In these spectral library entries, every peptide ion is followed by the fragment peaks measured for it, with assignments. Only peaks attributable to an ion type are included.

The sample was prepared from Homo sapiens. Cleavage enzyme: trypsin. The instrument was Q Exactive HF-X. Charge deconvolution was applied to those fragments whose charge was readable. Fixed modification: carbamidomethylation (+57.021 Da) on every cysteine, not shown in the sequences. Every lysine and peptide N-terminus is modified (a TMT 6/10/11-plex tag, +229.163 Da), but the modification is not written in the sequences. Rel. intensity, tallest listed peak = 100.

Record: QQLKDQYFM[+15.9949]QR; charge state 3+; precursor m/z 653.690
mass 120.08 height 9 assignment imm. F
mass 136.08 height 10 assignment imm. Y
mass 175.12 height 26 assignment y1
mass 230.17 height 100 assignment cleaved tag
mass 286.15 height 14 assignment y2-NH3
mass 358.23 height 12 assignment b1
mass 824.41 height 15 assignment y6-CH4SO
mass 1071.66 height 33 assignment b5
mass 1199.72 height 19 assignment b6
mass 1481.86 height 20 assignment a8
mass 1509.85 height 9 assignment b8
Certainty: high, 99%

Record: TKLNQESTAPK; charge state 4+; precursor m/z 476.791
mass 101.07 height 5 assignment imm. Q
mass 102.06 height 11 assignment imm. E
mass 230.17 height 33 assignment cleaved tag
mass 237.17 height 37 assignment y2^2+
mass 331.22 height 3 assignment b1
mass 376.28 height 52 assignment y1
mass 473.33 height 100 assignment y2
mass 544.37 height 6 assignment y3
mass 645.42 height 3 assignment y4
mass 688.48 height 31 assignment b2
mass 732.45 height 3 assignment y5
mass 773.57 height 13 assignment a3
mass 801.56 height 37 assignment b3
mass 887.61 height 11 assignment a4
mass 915.61 height 72 assignment b4
mass 1015.67 height 30 assignment a5
mass 1026.64 height 7 assignment b5-NH3
mass 1043.66 height 54 assignment b5
mass 1144.71 height 21 assignment a6
mass 1155.68 height 4 assignment b6-NH3
mass 1172.71 height 39 assignment b6
mass 1231.74 height 7 assignment a7
mass 1241.73 height 22 assignment b7-H2O
mass 1259.74 height 19 assignment b7
mass 1332.79 height 6 assignment a8
mass 1342.78 height 18 assignment b8-H2O
mass 1360.79 height 3 assignment b8
Certainty: high, 99%

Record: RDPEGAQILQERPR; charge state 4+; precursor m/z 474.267
mass 101.07 height 26 assignment imm. Q
mass 175.12 height 38 assignment y1
mass 193.64 height 16 assignment b1^2+
mass 230.17 height 100 assignment cleaved tag
mass 272.17 height 24 assignment y2
mass 484.27 height 36 assignment b2-NH3
mass 501.30 height 76 assignment b2
mass 668.35 height 20 assignment y5-NH3
mass 781.43 height 16 assignment y6-NH3
mass 855.46 height 24 assignment b6
mass 955.52 height 29 assignment a7
mass 983.51 height 83 assignment b7
mass 1167.66 height 27 assignment y10
mass 1393.76 height 24 assignment y12
Certainty: high, 99%

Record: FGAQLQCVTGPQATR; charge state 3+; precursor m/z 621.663
mass 101.07 height 20 assignment imm. Q
mass 133.04 height 13 assignment imm. C(cam)
mass 175.12 height 19 assignment y1
mass 226.12 height 12 assignment PQ internal
mass 230.17 height 45 assignment cleaved tag
mass 242.15 height 6 assignment QL internal
mass 297.16 height 6 assignment PQA internal
mass 347.20 height 7 assignment y3
mass 377.24 height 14 assignment b1
mass 434.26 height 17 assignment b2
mass 477.30 height 9 assignment a3
mass 505.30 height 50 assignment b3
mass 572.32 height 19 assignment y5
mass 605.36 height 17 assignment a4
mass 629.34 height 26 assignment y6
mass 633.36 height 100 assignment b4
mass 718.45 height 8 assignment a5
mass 730.39 height 46 assignment y7
mass 746.44 height 23 assignment b5
mass 829.45 height 15 assignment y8
mass 874.50 height 6 assignment b6
mass 989.49 height 8 assignment y9
Certainty: high, 99%

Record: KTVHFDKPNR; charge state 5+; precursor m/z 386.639
mass 110.07 height 100 assignment imm. H
mass 120.08 height 50 assignment imm. F
mass 158.09 height 6 assignment y1-NH3
mass 175.12 height 59 assignment y1
mass 230.17 height 89 assignment cleaved tag
mass 369.19 height 8 assignment y3-NH3
mass 473.29 height 7 assignment DK internal
mass 559.43 height 9 assignment a1
mass 587.43 height 13 assignment b1
mass 660.48 height 33 assignment a2
mass 688.48 height 60 assignment b2
mass 743.47 height 56 assignment y4
mass 759.55 height 84 assignment a3
mass 787.55 height 65 assignment b3
mass 858.50 height 34 assignment y5
mass 896.61 height 28 assignment a4
mass 924.60 height 24 assignment b4
mass 1005.57 height 46 assignment y6
mass 1142.63 height 14 assignment y7
mass 1186.70 height 15 assignment b6
Certainty: high, 99%